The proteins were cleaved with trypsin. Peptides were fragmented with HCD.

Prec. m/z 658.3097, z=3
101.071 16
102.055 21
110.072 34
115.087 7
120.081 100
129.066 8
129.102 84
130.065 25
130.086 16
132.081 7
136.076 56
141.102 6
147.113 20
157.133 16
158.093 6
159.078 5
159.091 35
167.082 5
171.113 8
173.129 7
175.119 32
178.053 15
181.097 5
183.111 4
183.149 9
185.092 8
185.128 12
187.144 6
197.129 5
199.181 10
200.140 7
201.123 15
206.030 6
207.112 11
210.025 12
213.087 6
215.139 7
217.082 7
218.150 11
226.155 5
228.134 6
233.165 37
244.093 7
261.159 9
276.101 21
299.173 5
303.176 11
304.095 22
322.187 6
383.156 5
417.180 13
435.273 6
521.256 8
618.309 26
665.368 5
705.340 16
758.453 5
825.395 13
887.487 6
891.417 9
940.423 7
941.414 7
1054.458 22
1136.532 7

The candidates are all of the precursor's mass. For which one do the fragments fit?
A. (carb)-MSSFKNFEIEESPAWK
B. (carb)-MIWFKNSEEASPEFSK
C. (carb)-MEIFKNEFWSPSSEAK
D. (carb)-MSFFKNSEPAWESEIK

Candidate C, (carb)-MEIFKNEFWSPSSEAK. Matches among the b and y ions: 2 for A, 1 for B, 8 for C and 1 for D.

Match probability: 0.99
Matched peaks: {"102.06": "immonium E", "120.08": "immonium F", "129.10": "y1-H2O", "130.09": "y1-NH3", "147.11": "y1", "159.09": "immonium W", "200.14": "y2-H2O", "201.12": "y2-NH3", "218.15": "y2", "276.10": "a2", "304.10": "b2", "417.18": "b3", "521.26": "y5", "618.31": "y6", "705.34": "y7", "891.42": "y8"}